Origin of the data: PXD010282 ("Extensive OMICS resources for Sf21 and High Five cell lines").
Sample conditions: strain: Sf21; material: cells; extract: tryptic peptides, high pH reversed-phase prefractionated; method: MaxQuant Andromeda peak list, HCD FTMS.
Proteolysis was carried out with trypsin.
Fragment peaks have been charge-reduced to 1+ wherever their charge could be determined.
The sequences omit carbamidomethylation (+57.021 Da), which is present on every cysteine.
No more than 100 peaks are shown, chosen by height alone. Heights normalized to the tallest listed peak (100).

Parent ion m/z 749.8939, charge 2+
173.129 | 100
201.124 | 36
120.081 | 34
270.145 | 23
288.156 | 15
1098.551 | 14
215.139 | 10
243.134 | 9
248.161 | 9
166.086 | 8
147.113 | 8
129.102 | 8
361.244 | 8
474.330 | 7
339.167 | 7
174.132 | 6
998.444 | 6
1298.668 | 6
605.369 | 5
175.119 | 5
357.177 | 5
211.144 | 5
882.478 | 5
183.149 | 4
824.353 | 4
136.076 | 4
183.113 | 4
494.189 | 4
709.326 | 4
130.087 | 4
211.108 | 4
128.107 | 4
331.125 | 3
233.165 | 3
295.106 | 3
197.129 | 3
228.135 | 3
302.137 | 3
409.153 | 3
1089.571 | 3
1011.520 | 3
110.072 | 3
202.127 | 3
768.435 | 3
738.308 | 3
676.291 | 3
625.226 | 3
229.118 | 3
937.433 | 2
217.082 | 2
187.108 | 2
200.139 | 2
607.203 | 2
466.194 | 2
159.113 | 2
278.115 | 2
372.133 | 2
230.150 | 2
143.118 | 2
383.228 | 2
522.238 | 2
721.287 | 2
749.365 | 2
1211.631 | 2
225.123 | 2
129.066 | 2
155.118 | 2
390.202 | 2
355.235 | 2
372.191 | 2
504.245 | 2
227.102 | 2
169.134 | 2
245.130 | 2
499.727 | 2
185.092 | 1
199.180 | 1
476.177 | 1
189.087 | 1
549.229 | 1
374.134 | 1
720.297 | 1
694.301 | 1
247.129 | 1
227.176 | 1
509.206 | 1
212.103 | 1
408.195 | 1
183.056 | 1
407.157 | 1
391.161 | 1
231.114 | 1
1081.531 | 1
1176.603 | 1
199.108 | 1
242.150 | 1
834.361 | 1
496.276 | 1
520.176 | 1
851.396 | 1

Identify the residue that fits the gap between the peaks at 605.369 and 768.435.
Difference 163.066, in line with tyrosine (Y) (residue mass 163.063).

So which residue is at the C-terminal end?
That is lysine (K).

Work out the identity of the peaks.
147.113 y1+ +K | 248.161 y2+ +T | 361.244 y3+ +L | 474.330 y4+ +L | 605.369 y5+ +M | 768.435 y6+ +Y | 882.478 y7+ +N | 1011.520 y8+ +E | 1098.551 y9+ +S | 1211.631 y10+ +I | 1298.668 y11+ +S | 201.124 b2+ +SI | 288.156 b3+ +S | 129.102 y1-H2O+ | 130.087 y1-NH3+ | 230.150 y2-H2O+ | 1081.531 y9-NH3+ | 183.113 b2-H2O+ | 270.145 b3-H2O+ | 383.228 b4-H2O+ | 173.129 a2+ | 189.087 int(SE-CO) | 197.129 int(LT-H2O) | 199.180 int(LL-CO) | 215.139 int(LT) | 217.082 int(SE) | 227.176 int(LL) | 245.130 int(ML) | 278.115 int(NY) | 331.125 int(SEN) | 407.157 int(ENY) | 408.195 int(YML) | 409.153 int(NYM) | 494.189 int(SENY) | 522.238 int(NYML) | 136.076 immonium Y | 174.132 a2+ M+1 | 202.127 b2+ M+1

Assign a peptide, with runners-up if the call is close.
SISISENYMLLTK
Reliability: secure